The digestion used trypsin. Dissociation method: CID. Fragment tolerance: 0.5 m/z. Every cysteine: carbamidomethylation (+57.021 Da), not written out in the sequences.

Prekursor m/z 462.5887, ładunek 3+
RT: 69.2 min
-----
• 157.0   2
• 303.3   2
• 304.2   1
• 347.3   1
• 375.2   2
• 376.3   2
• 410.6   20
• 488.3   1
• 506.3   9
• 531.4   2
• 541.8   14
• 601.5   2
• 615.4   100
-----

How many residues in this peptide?
12 residues in total.

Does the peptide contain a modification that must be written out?
The answer is no.

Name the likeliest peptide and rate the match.
GVFAIFGLYDKR - confident, 99%

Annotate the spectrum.
- 375.2: b4
- 410.6: y10³⁺
- 488.3: b5
- 506.3: y8²⁺
- 541.8: y9²⁺
- 615.4: y10²⁺